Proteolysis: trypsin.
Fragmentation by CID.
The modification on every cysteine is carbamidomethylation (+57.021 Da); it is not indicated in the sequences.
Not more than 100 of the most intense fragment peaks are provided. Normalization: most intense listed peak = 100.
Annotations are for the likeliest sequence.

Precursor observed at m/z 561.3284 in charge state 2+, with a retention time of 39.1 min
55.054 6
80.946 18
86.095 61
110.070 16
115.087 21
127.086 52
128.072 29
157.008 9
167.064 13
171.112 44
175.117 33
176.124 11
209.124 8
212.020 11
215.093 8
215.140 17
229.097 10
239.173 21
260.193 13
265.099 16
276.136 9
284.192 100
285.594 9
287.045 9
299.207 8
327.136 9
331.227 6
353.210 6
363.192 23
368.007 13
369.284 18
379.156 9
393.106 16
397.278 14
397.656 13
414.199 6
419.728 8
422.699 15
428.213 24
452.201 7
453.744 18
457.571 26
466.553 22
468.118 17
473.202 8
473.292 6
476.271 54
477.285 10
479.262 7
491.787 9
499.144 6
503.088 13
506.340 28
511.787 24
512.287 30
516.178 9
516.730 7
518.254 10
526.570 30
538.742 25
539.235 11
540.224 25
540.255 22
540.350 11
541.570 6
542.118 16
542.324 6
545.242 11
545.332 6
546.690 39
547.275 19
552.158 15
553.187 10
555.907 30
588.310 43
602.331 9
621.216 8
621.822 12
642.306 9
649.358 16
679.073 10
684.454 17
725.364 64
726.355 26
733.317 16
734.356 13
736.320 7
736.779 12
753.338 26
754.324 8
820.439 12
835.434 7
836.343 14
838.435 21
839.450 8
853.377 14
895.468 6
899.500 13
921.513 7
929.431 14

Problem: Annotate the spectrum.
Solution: 175.117 (y1), 473.292 (y4), 588.310 (y5), 725.364 (y6), 363.192 (y6^2), 838.435 (y7), 419.728 (y7^2), 476.271 (y8^2), 511.787 (y9^2), 171.112 (b2), 284.192 (b3), 397.278 (b4), 649.358 (b6), 820.439 (y7-H2O), 369.284 (a4), 86.095 (imm(L/I)), 110.070 (imm(H)), 512.287 (y9^2+i)

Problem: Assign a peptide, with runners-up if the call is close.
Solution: {"VAILHDGQLR": 0.99}

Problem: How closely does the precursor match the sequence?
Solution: By calculation the m/z is 561.3249, which means an error of +6.2 ppm.

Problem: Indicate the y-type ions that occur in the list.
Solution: y1, y4, y5, y6, y7, y8 and y9.